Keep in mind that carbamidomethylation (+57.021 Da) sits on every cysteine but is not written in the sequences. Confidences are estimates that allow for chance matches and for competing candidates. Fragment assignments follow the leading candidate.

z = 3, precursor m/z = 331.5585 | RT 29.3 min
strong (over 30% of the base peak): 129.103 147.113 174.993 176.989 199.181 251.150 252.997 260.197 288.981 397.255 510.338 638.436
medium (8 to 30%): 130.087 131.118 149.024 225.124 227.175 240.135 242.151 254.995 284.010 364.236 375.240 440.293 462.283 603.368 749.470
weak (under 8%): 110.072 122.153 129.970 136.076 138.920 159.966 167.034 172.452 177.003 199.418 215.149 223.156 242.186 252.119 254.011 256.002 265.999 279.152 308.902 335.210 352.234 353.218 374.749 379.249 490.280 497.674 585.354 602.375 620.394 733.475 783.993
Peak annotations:
110.072 imm(H)
129.103 y1-H2O
130.087 y1-NH3
147.113 y1
199.181 a2
227.175 b2
242.186 y2-H2O
260.197 y2
364.236 internal LHL
375.240 y6-NH3++
379.249 y3-H2O
397.255 y3
440.293 y7++
510.338 y4
638.436 y5
733.475 b6
749.470 y6-NH3
Shortlist: {"ILQKLHLK": "secure, 99%"}
Mods: none | Formula: C47H85N13O10 | Cleavages seen: 7 of 7 | Measured neutral mass: 991.654 Da | Order not fixed by the main ion series: none

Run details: Source organism: Homo sapiens. Proteins were cut into peptides with trypsin. MS/MS fragmentation: HCD.